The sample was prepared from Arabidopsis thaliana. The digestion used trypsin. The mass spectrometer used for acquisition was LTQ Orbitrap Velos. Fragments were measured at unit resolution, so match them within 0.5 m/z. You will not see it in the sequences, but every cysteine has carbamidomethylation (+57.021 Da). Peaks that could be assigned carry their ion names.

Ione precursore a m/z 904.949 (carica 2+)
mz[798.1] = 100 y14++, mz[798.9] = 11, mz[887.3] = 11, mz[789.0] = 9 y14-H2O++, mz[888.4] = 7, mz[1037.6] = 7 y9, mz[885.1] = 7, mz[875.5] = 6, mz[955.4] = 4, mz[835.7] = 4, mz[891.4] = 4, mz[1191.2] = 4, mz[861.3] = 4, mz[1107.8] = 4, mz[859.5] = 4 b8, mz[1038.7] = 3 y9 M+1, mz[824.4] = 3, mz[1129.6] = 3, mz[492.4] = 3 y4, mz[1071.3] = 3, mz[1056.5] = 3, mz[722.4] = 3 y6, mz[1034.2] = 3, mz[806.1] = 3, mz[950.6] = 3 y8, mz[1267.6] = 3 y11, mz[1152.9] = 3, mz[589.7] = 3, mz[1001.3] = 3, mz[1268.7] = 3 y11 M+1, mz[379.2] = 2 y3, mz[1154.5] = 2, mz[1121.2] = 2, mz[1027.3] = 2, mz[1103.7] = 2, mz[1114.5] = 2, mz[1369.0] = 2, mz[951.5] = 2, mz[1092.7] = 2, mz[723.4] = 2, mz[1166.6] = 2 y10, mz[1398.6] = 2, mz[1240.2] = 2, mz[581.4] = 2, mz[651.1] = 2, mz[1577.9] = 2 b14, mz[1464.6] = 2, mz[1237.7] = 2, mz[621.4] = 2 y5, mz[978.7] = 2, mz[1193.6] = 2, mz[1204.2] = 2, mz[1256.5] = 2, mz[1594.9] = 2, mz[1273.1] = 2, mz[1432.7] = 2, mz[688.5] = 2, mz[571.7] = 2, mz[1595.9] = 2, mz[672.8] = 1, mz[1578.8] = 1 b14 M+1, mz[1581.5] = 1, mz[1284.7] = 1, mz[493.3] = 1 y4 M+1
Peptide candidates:
- LTPETTESDLTELFGR (99%)
Modified residues: none; Chemical formula: C78H125N19O30; Backbone bonds with an ion: 10 of 15; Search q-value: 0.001; Precursor neutral mass: 1807.883 Da; Termini: one end was not made by the enzyme